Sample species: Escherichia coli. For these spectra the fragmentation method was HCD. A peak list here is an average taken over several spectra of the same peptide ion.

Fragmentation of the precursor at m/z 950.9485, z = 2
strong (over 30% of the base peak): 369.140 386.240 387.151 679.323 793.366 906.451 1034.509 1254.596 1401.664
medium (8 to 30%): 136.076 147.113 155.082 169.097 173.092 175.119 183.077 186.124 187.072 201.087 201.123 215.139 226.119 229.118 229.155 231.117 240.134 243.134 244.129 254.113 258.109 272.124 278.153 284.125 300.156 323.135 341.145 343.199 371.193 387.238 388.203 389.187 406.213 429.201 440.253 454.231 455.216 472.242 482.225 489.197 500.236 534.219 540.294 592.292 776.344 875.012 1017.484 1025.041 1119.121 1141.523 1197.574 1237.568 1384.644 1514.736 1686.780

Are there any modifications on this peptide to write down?
The answer is no.

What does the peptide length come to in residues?
A total of 16 residues.

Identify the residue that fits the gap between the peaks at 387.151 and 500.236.
The gap amounts to 113.085; the matching residue is leucine or isoleucine (L/I) at residue mass 113.084.

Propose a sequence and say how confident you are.
EAADIFGYQLNSWQMK
ID confidence: very high
Could also be: nothing close

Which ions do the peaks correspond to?
y1 (147.11), y2 (278.15), y3 (406.21), y4 (592.29), y5 (679.32), y6 (793.37), y7 (906.45), y8 (1034.51), y9 (1197.57), y10 (1254.60), y11 (1401.66), y12 (1514.74), b2 (201.09), b3 (272.12), b4 (387.15), b5 (500.24), y3-18 (388.20), y3-17 (389.19), y6-17 (776.34), y8-17 (1017.48), y10-17 (1237.57), y11-17 (1384.64), b2-18 (183.08), b3-18 (254.11), b4-18 (369.14), b5-18 (482.23), a2 (173.09), a3 (244.13), a5 (472.24), internal AD (187.07), internal DI-28 (201.12), internal DI (229.12), internal AAD (258.11), internal ADI (300.16), internal AADI (371.19), imm Y (136.08)

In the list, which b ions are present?
b2, b3, b4 and b5.

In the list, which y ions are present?
y1, y2, y3, y4, y5, y6, y7, y8, y9, y10, y11 and y12.

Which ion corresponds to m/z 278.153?
The annotation at m/z 278.153 is y2, which stands for the last 2 residues (MK), charge 1+.